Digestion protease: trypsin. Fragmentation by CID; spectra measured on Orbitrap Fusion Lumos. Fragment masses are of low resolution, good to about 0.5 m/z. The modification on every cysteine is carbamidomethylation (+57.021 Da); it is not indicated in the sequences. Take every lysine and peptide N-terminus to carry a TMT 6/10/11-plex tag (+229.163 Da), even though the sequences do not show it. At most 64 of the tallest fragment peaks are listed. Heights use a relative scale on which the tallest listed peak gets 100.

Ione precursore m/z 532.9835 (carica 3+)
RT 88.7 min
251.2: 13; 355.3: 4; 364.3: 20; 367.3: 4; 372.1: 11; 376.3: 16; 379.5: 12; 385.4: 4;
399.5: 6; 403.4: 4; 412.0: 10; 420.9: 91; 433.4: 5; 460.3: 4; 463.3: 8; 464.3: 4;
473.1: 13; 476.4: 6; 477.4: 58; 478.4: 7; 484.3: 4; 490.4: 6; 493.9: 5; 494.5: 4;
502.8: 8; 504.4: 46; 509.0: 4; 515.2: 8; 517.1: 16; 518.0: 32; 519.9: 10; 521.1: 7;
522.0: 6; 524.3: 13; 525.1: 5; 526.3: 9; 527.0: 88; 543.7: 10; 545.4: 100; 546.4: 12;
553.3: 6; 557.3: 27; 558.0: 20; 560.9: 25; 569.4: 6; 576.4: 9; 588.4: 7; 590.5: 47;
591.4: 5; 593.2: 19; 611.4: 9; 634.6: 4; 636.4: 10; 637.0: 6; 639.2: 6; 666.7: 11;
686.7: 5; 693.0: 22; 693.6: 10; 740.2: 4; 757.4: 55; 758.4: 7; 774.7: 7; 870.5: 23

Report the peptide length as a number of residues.
It has 10 residues.

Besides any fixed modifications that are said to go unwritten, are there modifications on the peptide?
Nope.

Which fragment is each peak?
376.3 = y1 +K, 477.4 = y2 +T, 590.5 = y3 +L, 364.3 = y4^2 +H, 420.9 = y5^2 +L, 527.0 = y7^2 +PD, 545.4 = b3 +SLD, 757.4 = b5 +PD, 379.5 = b5^2, 870.5 = b6 +L, 504.4 = b7^2 +H, 560.9 = b8^2 +L, 611.4 = b9^2 +T, 412.0 = y5-18^2, 518.0 = y7-18^2, 546.4 = b3 M+1, 591.4 = y3 M+1, 758.4 = b5 M+1

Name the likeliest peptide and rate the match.
SLDPDLHLTK (99%)

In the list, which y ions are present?
y1, y2, y3, y4, y5 and y7.